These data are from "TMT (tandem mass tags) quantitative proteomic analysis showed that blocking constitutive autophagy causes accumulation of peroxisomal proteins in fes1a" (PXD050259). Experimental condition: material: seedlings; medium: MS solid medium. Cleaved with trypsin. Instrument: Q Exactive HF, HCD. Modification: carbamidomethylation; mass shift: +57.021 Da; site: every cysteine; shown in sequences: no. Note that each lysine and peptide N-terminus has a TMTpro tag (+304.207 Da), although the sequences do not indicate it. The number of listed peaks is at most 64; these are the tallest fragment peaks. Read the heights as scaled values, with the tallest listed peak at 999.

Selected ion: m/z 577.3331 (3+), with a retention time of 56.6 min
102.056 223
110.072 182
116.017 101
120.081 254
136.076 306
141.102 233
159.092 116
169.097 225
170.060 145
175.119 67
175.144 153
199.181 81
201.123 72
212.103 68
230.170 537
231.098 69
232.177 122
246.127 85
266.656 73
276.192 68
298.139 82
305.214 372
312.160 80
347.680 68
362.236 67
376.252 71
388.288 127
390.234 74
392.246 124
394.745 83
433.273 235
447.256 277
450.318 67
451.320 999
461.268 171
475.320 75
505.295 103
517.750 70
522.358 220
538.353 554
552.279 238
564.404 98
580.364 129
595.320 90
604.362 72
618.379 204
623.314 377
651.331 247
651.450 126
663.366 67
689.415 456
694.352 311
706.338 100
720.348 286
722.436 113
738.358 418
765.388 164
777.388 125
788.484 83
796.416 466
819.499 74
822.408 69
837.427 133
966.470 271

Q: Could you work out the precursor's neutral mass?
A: Neutral mass: 1728.977 Da; formula: (m/z − 1.00728) × 3.

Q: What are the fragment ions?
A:
451.32,y1
538.35,y2
362.24,b1
651.33,b4
738.36,b5
837.43,b6
966.47,b7
720.35,b5-H2O
102.06,immonium E
305.21,cleaved tag

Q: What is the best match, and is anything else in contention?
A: GSSDSVELLSK
Assignment confidence: 0.99
Other possibilities: none

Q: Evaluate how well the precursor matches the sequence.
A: The calculated m/z is 577.3324, so the error is +1.2 ppm.

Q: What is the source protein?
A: Uncharacterized protein (C24_LOCUS8676, A0A5S9X107), residues 102 to 112 (other genes whose proteins hold it: 5).

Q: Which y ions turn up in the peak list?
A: y1 and y2.

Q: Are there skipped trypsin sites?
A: No site was missed.